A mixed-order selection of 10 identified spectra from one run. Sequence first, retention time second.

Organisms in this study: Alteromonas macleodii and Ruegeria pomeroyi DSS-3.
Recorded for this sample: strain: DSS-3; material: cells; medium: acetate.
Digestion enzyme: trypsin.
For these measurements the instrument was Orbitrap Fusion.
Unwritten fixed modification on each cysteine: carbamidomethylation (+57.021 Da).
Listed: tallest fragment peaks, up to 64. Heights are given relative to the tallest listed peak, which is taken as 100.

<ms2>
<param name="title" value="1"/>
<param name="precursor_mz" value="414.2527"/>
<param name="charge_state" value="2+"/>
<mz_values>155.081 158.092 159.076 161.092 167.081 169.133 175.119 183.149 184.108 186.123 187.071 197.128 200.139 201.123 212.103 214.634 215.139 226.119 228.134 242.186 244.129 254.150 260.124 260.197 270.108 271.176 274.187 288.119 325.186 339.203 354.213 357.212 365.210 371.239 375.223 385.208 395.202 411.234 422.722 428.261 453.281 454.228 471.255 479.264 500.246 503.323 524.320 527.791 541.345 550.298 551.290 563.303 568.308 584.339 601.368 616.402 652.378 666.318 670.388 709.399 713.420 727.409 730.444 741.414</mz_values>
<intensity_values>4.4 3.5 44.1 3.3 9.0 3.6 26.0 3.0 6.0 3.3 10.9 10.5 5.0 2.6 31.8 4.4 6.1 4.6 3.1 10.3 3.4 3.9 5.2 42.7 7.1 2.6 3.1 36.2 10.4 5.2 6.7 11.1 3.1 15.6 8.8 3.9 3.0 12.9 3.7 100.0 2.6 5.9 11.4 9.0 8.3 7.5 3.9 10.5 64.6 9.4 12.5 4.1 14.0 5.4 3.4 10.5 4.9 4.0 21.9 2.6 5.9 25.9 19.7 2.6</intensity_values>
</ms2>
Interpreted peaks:
- a2, 184.108
- b2, 212.103
- y2-18, 242.186
- y2, 260.197
- b3, 325.186
- y3-18, 357.212
- y3, 375.223
- b4, 453.281
- NLKD internal, 471.255
- y4, 503.323
- b5-18, 550.298
- b5, 568.308
- y5, 616.402
- y6-17, 713.420
- y6, 730.444
What it could be:
* PNLKDLK - secure, 99%
Probably co-isolated: TGEIGPVR (2+, m/z 414.73): b2 159.076, y1 175.119, y2 274.187, b3 288.119, y3 371.239, y4 428.261, y5 541.345, y6 670.388, y7 727.409
RT (min): 41.9

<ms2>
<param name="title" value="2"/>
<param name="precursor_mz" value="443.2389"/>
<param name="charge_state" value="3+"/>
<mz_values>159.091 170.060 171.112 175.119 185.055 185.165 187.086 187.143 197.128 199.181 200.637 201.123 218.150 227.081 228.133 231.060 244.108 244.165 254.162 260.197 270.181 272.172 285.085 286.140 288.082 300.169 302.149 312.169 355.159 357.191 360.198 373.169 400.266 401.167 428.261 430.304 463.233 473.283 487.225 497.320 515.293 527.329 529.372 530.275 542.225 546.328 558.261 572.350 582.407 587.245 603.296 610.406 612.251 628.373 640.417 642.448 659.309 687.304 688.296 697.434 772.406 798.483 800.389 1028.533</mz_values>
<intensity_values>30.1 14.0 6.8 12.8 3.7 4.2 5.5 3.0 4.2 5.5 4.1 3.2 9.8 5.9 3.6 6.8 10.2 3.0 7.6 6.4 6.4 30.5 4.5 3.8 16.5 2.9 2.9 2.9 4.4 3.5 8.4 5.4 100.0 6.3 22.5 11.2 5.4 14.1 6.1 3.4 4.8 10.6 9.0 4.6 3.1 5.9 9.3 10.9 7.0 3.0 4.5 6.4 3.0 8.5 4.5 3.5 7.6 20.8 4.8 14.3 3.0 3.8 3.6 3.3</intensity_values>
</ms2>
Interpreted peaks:
- W immonium, 159.091
- y3(2+), 200.637
- a2, 272.172
- DGI internal, 286.140
- DDG internal, 288.082
- b2, 300.169
- y3, 400.266
- DDGI internal, 401.167
- y4, 515.293
- b5, 587.245
- y5, 628.373
- y7, 798.483
- y9, 1028.533
What it could be:
* LWDDGIIDPRK - secure, 98%
Probably co-isolated: TRDGGAEIVGLLK (3+, m/z 443.59): y2 260.197, y4 430.304, b5 487.225, y5 529.372, b6 558.261, b7 687.304, b8 800.389
RT (min): 84.0

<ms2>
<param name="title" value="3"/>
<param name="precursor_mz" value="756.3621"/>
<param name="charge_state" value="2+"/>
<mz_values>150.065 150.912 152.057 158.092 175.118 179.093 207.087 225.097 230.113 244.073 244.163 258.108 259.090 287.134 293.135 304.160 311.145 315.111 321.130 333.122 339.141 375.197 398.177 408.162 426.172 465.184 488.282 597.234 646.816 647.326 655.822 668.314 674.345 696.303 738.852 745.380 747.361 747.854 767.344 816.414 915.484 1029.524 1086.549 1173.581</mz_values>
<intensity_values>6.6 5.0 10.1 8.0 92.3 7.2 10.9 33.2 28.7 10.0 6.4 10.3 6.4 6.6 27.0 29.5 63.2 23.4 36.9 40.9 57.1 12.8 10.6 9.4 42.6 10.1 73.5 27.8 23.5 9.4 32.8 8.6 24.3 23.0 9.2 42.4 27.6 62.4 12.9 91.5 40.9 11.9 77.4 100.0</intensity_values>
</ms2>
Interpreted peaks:
- y1-17, 158.092
- y1, 175.118
- SH-18 internal, 207.087
- SH internal, 225.097
- AAD internal, 258.108
- y2-17, 287.134
- y2, 304.160
- a4, 311.145
- b4-18, 321.130
- b4, 339.141
- y3, 375.197
- a5, 398.177
- b5-18, 408.162
- b5, 426.172
- b6-18, 465.184
- y4, 488.282
- b7, 597.234
- y13-18(2+), 646.816
- y13(2+), 655.822
- y6, 674.345
- b8, 696.303
- y7, 745.380
- prec-18(2+), 747.361
- prec-17(2+), 747.854
- b9, 767.344
- y8, 816.414
- y9, 915.484
- y10, 1029.524
- y11, 1086.549
- y12, 1173.581
What it could be:
* GGSHSGNVAAADLAER - secure, 99%
RT (min): 46.8

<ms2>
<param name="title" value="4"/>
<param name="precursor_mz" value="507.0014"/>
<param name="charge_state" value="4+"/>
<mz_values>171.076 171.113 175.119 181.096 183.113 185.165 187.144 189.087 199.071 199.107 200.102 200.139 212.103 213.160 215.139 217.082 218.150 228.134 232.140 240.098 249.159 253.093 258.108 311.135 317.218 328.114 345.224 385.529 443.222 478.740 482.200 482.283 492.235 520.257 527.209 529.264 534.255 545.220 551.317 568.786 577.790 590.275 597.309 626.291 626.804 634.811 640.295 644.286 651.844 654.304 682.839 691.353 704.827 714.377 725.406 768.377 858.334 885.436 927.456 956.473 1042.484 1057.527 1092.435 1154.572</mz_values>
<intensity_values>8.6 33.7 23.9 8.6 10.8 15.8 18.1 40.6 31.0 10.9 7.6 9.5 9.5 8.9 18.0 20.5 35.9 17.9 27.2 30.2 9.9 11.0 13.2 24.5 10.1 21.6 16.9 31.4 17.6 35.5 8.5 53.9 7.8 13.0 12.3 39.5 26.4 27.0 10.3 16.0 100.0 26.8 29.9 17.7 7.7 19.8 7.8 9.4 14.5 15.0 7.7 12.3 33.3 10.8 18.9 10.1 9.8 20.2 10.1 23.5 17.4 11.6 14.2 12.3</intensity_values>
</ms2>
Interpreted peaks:
- AV internal, 171.113
- y1, 175.119
- PT-18 internal, 181.096
- VL-28 internal, 185.165
- a2, 189.087
- b2-18, 199.071
- PT internal, 199.107
- QA internal, 200.102
- LN-28 internal, 200.139
- NP internal, 212.103
- VL internal, 213.160
- b2, 217.082
- LN internal, 228.134
- y2, 232.140
- EQ-18 internal, 240.098
- DH internal, 253.093
- EQ internal, 258.108
- b3-18, 328.114
- y3, 345.224
- y10(3+), 385.529
- y7(2+), 443.222
- y8(2+), 478.740
- y4, 482.283
- y9-18(2+), 520.257
- b5-18, 527.209
- y9(2+), 529.264
- b5, 545.220
- y10-18(2+), 568.786
- y10(2+), 577.790
- y5, 597.309
- y11(2+), 634.811
- b6, 644.286
- y12-17(2+), 682.839
- y12(2+), 691.353
- y6, 725.406
- y7, 885.436
- y8, 956.473
- y9, 1057.527
- y10, 1154.572
What it could be:
* DTEQAVLNPTACKDHLGR - secure, 99%
Probably co-isolated: ITGAHDFNDYAVAK (3+, m/z 507.92): b2 215.139, y2 218.150, y3 317.218, y5 551.317, y8 927.456, y9 1042.484
RT (min): 62.0

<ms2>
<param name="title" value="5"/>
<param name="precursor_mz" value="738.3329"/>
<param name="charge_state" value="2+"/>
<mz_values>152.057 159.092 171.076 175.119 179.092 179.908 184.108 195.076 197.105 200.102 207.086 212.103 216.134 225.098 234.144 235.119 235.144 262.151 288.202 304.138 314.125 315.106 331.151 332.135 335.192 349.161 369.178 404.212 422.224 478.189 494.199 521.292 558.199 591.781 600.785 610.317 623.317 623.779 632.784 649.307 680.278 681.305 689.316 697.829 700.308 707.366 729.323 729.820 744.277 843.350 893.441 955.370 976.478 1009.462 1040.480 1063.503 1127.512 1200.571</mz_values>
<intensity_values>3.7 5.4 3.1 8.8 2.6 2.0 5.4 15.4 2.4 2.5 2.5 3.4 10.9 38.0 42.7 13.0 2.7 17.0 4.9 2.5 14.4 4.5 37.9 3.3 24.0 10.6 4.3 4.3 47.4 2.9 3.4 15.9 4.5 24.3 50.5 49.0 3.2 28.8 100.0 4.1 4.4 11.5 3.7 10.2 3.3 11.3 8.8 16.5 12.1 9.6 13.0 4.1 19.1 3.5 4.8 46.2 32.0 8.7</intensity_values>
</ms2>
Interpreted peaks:
- W immonium, 159.092
- a2, 184.108
- b2-17, 195.076
- HS-28 internal, 197.105
- HS-18 internal, 207.086
- b2, 212.103
- y2-18, 216.134
- HS internal, 225.098
- y2, 234.144
- PH internal, 235.119
- b3-18, 331.151
- b3-17, 332.135
- y3, 335.192
- b3, 349.161
- y4-18, 404.212
- y4, 422.224
- b8(2+), 478.189
- y5, 521.292
- y11-64(2+), 600.785
- y11-18(2+), 623.779
- y11(2+), 632.784
- y12-64(2+), 649.307
- y12(2+), 681.305
- y6, 707.366
- prec-18(2+), 729.323
- prec-17(2+), 729.820
- y8, 893.441
- b8, 955.370
- y9-64, 976.478
- y9, 1040.480
- y10-64, 1063.503
- y10, 1127.512
What it could be:
* NPHSM(ox)GEWVSTSK - secure, 99%
RT (min): 42.0

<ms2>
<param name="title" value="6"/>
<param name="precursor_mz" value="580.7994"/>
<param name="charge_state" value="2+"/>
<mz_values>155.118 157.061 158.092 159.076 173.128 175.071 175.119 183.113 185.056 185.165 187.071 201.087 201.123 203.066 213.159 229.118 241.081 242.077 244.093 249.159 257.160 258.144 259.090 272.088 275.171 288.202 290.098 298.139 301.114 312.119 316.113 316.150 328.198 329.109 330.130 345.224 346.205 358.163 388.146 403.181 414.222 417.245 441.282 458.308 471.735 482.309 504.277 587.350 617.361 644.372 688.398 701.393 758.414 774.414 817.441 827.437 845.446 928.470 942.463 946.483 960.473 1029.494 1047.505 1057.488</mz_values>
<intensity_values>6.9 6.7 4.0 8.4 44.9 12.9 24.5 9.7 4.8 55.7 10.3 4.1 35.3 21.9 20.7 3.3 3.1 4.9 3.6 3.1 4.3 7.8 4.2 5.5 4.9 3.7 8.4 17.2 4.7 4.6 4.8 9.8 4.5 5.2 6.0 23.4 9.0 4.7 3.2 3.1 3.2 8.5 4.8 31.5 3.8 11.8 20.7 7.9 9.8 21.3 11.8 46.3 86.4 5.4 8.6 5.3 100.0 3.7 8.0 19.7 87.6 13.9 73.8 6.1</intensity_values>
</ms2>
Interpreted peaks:
- y1-17, 158.092
- GE-28 internal, 159.076
- a2, 173.128
- SD-28 internal, 175.071
- y1, 175.119
- b2-18, 183.113
- SD-18 internal, 185.056
- GE internal, 187.071
- b2, 201.123
- SD internal, 203.066
- GGE internal, 244.093
- SDS-18 internal, 272.088
- y2, 288.202
- SDS internal, 290.098
- b3-18, 298.139
- GGGE internal, 301.114
- b3, 316.150
- y3-17, 328.198
- y3, 345.224
- b4, 403.181
- y9-18(2+), 414.222
- y4-17, 441.282
- y4, 458.308
- y10-18(2+), 471.735
- y5, 587.350
- y6, 644.372
- y7, 701.393
- y8, 758.414
- y9-18, 827.437
- y9, 845.446
- y10-18, 942.463
- y10, 960.473
- y11-18, 1029.494
- y11, 1047.505
What it could be:
* LSDSGGGELGLR - secure, 99%
Probably co-isolated: LVEEALSAAQK (2+, m/z 579.82): b2 213.159, y2 275.171, y4 417.245, y5 504.277, y6 617.361, y7 688.398, y8 817.441, y9 946.483
RT (min): 62.4

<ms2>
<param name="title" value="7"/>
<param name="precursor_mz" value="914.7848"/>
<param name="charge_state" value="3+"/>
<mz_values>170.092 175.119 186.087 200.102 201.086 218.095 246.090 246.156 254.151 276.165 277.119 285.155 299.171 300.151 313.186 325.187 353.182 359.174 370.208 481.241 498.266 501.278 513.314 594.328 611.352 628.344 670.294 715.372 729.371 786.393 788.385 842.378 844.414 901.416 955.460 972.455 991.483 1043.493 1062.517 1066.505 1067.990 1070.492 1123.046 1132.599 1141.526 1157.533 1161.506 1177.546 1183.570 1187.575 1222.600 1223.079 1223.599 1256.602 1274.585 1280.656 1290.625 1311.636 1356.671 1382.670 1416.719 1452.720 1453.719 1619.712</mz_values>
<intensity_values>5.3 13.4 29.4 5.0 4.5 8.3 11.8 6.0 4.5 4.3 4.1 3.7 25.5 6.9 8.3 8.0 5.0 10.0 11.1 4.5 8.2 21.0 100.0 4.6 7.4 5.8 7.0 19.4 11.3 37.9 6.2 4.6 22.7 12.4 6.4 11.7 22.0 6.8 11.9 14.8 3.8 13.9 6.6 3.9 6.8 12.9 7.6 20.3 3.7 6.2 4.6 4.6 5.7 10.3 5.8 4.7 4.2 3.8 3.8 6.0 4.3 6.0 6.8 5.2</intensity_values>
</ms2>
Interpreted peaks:
- y1, 175.119
- b2, 186.087
- AQ internal, 200.102
- y2, 246.156
- FE internal, 277.119
- b3, 299.171
- LAQ internal, 313.186
- b4-17, 353.182
- b4, 370.208
- b5-17, 481.241
- b5, 498.266
- y5, 513.314
- b6-17, 594.328
- b6, 611.352
- y6, 628.344
- PDRWD internal, 670.294
- y7, 715.372
- y8, 844.414
- y9, 991.483
- y10, 1062.517
- y19(2+), 1066.505
- y20(2+), 1123.046
- y11, 1177.546
- y22(2+), 1222.600
- y12, 1290.625
- b13, 1452.720
- b13 M+1, 1453.719
What it could be:
* ANLAQIPDRWDTAIDAFESDPAVAR - secure, 99%
Probably co-isolated: NMITGAAQMDGAILVVNAADGPMPQTR (3+, m/z 914.78): b2 246.090, y2 276.165, b3 359.174, y4 501.278, y6 729.371, y7 786.393, y8 901.416, y9 972.455, y10 1043.493, y11 1157.533, b12 1161.506, y12 1256.602, b13 1274.585
RT (min): 121.1

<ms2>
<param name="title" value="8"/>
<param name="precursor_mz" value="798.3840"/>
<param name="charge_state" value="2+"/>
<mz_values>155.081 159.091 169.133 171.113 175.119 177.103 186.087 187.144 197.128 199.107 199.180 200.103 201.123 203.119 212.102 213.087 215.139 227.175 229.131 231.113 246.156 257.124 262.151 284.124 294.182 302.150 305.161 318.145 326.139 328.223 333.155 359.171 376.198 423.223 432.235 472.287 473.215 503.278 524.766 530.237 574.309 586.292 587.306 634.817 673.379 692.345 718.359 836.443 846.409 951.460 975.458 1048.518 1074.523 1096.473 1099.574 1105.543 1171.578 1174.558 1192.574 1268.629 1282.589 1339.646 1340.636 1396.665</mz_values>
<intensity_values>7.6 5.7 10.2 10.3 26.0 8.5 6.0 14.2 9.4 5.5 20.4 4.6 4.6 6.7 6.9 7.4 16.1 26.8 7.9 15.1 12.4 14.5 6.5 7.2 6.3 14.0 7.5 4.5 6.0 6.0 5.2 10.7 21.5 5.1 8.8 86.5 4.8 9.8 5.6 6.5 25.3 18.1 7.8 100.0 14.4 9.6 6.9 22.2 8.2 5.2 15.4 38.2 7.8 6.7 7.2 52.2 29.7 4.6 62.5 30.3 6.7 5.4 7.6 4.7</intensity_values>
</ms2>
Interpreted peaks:
- W immonium, 159.091
- y1, 175.119
- GAG internal, 186.087
- b3, 200.103
- y2-17, 229.131
- y2, 246.156
- b4, 257.124
- GAGF internal, 333.155
- y3, 432.235
- b6-18, 473.215
- y4, 503.278
- y9(2+), 524.766
- b7-18, 530.237
- y5, 574.309
- y6, 673.379
- y7, 836.443
- y8, 951.460
- y9, 1048.518
- y10, 1105.543
- y11-18, 1174.558
- y11, 1192.574
- y12, 1339.646
- y13, 1396.665
What it could be:
* AGAGFSGPDYVAAWAR - secure, 99%
Probably co-isolated: LLTPPVEQMDPLSR (2+, m/z 798.43): b2 227.175, y2 262.151, b3 328.223, y4 472.287, y6 718.359, y7 846.409, y8 975.458, y9 1074.523, y10 1171.578, y11 1268.629
RT (min): 101.7

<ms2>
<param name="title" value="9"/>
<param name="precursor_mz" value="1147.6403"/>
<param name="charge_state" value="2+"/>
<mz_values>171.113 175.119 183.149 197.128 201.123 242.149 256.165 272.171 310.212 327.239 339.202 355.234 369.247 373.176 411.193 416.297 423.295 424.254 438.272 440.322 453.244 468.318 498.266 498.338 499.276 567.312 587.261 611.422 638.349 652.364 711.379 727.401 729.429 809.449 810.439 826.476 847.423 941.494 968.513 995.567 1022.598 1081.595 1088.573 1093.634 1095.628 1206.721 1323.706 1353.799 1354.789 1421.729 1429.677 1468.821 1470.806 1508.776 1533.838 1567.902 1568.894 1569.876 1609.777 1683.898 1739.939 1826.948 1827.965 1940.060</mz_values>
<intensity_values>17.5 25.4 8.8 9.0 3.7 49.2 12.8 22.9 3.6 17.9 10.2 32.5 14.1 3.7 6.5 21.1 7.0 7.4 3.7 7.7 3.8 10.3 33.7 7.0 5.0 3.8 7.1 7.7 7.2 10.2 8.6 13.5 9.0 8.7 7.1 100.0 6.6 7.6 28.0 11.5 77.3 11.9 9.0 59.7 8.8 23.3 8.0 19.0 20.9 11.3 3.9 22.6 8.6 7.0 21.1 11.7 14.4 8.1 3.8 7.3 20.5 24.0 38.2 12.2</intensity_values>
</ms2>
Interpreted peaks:
- b2, 171.113
- y1, 175.119
- PV internal, 197.128
- LS internal, 201.123
- b3, 242.149
- AAL internal, 256.165
- a4, 327.239
- b4, 355.234
- AALL internal, 369.247
- y3, 416.297
- a5, 440.322
- b5, 468.318
- PPTDLK internal, 652.364
- b8, 727.401
- y6, 729.429
- y7-17, 809.449
- b9, 826.476
- b10, 941.494
- y9, 1022.598
- b11, 1088.573
- y10, 1093.634
- y11, 1206.721
- y12, 1353.799
- b15, 1468.821
- y14, 1567.902
- y14 M+1, 1568.894
- y16, 1739.939
- y17, 1826.948
- y17 M+1, 1827.965
- y18, 1940.060
What it could be:
* VAALLSGDVDFIAPVPPTDLKR - secure, 99%
RT (min): 114.8

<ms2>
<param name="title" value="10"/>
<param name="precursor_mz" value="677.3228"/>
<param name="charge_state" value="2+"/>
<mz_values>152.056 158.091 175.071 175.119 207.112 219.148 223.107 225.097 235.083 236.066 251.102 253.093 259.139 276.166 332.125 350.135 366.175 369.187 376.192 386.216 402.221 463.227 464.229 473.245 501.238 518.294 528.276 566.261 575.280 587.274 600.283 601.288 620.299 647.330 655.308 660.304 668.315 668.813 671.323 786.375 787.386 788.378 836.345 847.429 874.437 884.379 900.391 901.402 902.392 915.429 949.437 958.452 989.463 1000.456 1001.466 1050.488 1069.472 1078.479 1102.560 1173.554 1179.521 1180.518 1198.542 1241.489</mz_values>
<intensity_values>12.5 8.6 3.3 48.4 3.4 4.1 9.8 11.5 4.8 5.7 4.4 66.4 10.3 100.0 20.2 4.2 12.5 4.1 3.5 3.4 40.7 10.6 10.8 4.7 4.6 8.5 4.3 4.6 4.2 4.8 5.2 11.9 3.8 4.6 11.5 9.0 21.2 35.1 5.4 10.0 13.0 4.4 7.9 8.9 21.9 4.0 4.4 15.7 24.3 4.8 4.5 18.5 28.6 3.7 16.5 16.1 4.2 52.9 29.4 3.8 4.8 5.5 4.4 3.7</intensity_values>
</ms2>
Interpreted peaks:
- y1-17, 158.091
- y1, 175.119
- a2, 223.107
- b2, 251.102
- y2-17, 259.139
- y2, 276.166
- y6(2+), 402.221
- y4, 518.294
- RELE internal, 528.276
- y10-17(2+), 587.274
- y5, 647.330
- prec-18(2+), 668.315
- prec-17(2+), 668.813
- b7, 836.345
- b8, 949.437
- y8-17, 958.452
- a9, 1050.488
- b9, 1078.479
- y10-17, 1173.554
- b10, 1179.521
What it could be:
* YSQGDRELETR - secure, 99%
Probably co-isolated: DHLDSGSVASPNR (2+, m/z 677.82): b2 253.093, b3 366.175, y3 386.216, y4 473.245, y9 874.437, y10 989.463, b12 1180.518
RT (min): 38.4